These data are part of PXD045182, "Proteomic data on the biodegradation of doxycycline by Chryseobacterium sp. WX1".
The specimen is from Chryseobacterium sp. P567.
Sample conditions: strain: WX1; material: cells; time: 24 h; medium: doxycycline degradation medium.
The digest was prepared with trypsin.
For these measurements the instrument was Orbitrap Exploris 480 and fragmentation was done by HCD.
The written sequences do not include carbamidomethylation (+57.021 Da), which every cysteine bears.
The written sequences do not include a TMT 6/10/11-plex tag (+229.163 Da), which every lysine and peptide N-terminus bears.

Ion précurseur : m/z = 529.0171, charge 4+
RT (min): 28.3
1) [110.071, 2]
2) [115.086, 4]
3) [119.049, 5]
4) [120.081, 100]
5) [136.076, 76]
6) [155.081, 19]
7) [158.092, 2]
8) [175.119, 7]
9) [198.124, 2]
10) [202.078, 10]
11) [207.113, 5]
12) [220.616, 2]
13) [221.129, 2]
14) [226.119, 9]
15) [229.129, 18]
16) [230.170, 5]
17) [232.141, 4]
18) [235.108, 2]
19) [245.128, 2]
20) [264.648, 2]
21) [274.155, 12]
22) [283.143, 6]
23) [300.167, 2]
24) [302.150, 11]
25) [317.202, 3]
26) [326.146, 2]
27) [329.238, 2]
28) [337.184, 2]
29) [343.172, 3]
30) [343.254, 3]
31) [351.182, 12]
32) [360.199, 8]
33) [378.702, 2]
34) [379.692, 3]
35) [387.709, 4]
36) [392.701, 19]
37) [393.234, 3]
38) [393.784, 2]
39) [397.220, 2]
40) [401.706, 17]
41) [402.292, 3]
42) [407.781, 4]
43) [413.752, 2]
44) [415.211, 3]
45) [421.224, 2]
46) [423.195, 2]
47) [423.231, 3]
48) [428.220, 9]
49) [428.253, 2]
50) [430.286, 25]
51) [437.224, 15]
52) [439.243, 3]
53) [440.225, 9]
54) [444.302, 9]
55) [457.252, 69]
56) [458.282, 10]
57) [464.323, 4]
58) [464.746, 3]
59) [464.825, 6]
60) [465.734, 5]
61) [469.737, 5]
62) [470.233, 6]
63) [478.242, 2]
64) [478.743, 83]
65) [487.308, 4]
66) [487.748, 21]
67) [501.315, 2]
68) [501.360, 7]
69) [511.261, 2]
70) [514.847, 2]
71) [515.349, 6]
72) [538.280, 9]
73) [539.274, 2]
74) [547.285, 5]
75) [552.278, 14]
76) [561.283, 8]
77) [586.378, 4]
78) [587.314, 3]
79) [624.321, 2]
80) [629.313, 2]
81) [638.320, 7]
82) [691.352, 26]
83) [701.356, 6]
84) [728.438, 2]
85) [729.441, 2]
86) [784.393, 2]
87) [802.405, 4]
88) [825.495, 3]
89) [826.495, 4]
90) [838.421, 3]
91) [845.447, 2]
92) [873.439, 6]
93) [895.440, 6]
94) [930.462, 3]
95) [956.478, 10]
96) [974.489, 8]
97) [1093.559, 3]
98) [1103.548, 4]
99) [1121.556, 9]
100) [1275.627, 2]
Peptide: YHGNTATFPGFYAPQGR
Est. probability: 99%
PTMs: only the fixed ones
Molecular formula: C95[13C]4H138N25[15N]O26
Calculated mass: 2112.0380 Da
Precursor mass error: +0.6 ppm
Matched intensity: 76%
Bonds covered: 15 of 16
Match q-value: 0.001
Neutral mass: 2112.039 Da
Stretches of unproven order: H2-G3
Fragment assignments: 110.071 = Imm-H, 120.081 = Imm-F, 136.076 = Imm-Y, 155.081 = int. PG, 158.092 = y_1-NH3, 175.119 = y_1, 198.124 = int. PQ-CO, 207.113 = int. YA-CO, 220.616 = y_4-NH3^2+, 226.119 = int. PQ, 229.129 = y_4^2+, 230.170 = cleaved tag, 232.141 = y_2, 235.108 = int. YA, 245.128 = int. FP, 264.648 = y_5^2+, 283.143 = int. PQG, 302.150 = int. FPG, 343.172 = y_3-NH3, 351.182 = b_4^2+, 360.199 = y_3, 392.701 = b_5-H2O^2+, 393.234 = b_1, 401.706 = b_5^2+, 428.220 = b_6-H2O^2+, 437.224 = b_6^2+, 439.243 = y_4-H2O, 440.225 = y_4-NH3, 457.252 = y_4, 478.743 = b_7-H2O^2+, 487.748 = b_7^2+, 511.261 = y_5-NH3, 552.278 = b_8-H2O^2+, 561.283 = b_8^2+, 587.314 = b_3, 629.313 = b_10-H2O^2+, 638.320 = b_10^2+, 691.352 = y_6, 701.356 = b_4, 784.393 = b_5-H2O, 802.405 = b_5, 838.421 = y_7, 845.447 = a_6, 873.439 = b_6, 895.440 = y_8, 956.478 = b_7-H2O, 974.489 = b_7, 1093.559 = a_8, 1103.548 = b_8-H2O, 1121.556 = b_8, 1275.627 = b_10